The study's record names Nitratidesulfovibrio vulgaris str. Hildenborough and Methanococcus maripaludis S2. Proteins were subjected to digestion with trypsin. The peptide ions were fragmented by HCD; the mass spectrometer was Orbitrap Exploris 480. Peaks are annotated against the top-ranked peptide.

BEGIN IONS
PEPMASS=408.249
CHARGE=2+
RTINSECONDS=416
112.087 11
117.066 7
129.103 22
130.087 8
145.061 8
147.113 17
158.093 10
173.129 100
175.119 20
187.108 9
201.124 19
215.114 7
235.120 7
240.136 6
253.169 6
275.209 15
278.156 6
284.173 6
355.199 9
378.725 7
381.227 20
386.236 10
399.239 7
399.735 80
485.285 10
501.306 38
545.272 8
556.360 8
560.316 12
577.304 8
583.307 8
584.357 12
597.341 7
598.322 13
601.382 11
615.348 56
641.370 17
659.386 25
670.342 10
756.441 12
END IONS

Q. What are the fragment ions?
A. 112.087 is imm. R-NH3; 158.093 is y_1-NH3; 175.119 is y_1; 215.114 is y_2-NH3; 399.239 is p-H2O^2; 399.735 is p-NH3^2; 485.285 is b_4; 556.360 is a_5; 560.316 is y_5; 584.357 is b_5; 641.370 is b_6; 659.386 is y_6

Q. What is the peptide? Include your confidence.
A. {"RVQTVGR": "confident, 99%"}

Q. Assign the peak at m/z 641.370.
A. It is b_6 at m/z 641.370: the first 6 residues (RVQTVG), charge 1+.

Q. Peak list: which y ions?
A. y1, y5 and y6.

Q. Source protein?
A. AMP-binding enzyme family protein (DVU_3065, Q726P1, Nitratidesulfovibrio vulgaris), residues 361 to 367.

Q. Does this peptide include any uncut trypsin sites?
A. After R1; 1 in total.